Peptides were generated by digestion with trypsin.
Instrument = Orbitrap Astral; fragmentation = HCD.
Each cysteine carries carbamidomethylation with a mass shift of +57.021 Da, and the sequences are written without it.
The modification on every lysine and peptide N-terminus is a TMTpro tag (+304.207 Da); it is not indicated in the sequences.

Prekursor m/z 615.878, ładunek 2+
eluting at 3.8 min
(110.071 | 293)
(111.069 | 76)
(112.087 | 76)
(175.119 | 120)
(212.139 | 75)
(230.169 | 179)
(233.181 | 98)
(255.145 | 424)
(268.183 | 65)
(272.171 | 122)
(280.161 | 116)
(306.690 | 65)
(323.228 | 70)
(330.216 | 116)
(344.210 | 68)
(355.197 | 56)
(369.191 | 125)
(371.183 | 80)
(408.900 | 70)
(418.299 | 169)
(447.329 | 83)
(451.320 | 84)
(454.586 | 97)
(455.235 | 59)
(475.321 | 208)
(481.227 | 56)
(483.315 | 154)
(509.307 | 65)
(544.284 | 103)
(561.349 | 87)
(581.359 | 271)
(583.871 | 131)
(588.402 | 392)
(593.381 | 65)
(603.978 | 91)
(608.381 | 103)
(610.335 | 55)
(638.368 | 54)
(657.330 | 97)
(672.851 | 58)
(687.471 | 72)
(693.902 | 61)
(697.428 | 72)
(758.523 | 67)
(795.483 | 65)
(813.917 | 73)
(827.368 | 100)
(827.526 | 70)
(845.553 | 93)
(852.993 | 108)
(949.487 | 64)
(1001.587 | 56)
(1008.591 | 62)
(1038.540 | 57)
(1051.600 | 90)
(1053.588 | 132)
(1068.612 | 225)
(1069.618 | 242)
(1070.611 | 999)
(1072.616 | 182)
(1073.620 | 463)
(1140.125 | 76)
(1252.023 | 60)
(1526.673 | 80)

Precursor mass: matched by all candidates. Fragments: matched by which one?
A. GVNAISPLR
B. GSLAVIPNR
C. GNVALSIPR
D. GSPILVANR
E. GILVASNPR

Option E.

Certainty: 98%
Peak labels: y2-NH3 (255.15), b3 (588.40), b2 (475.32), y3-NH3 (369.19), y2 (272.17), y1 (175.12), y5 (544.28), b6 (845.55), a2 (447.33), imm(R-NH3) (112.09), b4 (687.47), b6-H2O (827.53), b5 (758.52), y4-H2O (455.24)